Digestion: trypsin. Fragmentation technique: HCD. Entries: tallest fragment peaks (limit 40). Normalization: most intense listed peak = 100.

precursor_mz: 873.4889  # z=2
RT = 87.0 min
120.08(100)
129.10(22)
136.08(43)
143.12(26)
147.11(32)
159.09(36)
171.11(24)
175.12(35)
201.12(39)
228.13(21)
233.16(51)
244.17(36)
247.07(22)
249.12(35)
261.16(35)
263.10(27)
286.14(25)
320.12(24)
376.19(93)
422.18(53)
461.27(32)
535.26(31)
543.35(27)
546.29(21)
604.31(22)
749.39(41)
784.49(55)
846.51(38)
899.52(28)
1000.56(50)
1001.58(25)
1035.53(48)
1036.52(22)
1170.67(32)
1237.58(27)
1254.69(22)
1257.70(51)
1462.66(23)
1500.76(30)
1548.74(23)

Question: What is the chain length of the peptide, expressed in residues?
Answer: It contains 16 residues.

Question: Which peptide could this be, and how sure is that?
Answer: LFDISGITDPILNSIK (high)

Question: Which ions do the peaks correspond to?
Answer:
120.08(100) [F immonium]
129.10(22) [y1-H2O]
136.08(43) [?]
143.12(26) [?]
147.11(32) [y1]
159.09(36) [?]
171.11(24) [?]
175.12(35) [?]
201.12(39) [?]
228.13(21) [?]
233.16(51) [a2]
244.17(36) [?]
247.07(22) [?]
249.12(35) [?]
261.16(35) [b2]
263.10(27) [?]
286.14(25) [?]
320.12(24) [?]
376.19(93) [b3]
422.18(53) [?]
461.27(32) [y4]
535.26(31) [?]
543.35(27) [?]
546.29(21) [?]
604.31(22) [?]
749.39(41) [?]
784.49(55) [y7]
846.51(38) [?]
899.52(28) [y8]
1000.56(50) [y9]
1001.58(25) [?]
1035.53(48) [?]
1036.52(22) [?]
1170.67(32) [y11]
1237.58(27) [?]
1254.69(22) [?]
1257.70(51) [y12]
1462.66(23) [?]
1500.76(30) [?]
1548.74(23) [?]